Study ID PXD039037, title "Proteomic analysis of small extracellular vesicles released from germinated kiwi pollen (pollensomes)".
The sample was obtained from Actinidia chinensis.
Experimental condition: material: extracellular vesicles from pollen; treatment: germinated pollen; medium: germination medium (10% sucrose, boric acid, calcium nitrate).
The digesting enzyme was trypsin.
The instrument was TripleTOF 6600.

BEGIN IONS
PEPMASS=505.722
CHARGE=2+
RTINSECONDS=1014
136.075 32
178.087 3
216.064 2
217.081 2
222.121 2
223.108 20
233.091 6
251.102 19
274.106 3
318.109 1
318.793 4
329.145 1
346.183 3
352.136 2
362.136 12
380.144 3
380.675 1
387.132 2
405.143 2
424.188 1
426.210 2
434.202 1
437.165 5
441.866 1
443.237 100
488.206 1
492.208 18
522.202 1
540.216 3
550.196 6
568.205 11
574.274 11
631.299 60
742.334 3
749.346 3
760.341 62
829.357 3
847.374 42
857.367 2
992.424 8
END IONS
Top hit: YSEGMPGNR, very high
Modified residues: none | Elemental formula: C41H63N13O15S | Share of listed intensity explained: 88% | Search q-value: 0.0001 | Neutral mass: 1009.429 Da | Order not shown by the fragments: G7-R9
Fragment matches: 346.183 y3 | 443.237 y4 | 222.121 y4++ | 574.274 y5 | 631.299 y6 | 760.341 y7 | 380.675 y7++ | 847.374 y8 | 424.188 y8++ | 251.102 b2 | 380.144 b3 | 437.165 b4 | 568.205 b5 | 426.210 y4-NH3 | 742.334 y7-H2O | 829.357 y8-H2O | 233.091 b2-H2O | 362.136 b3-H2O | 550.196 b5-H2O | 223.108 a2 | 217.081 int(SE) | 318.109 int(EGM) | 405.143 int(SEGM) | 136.075 immonium Y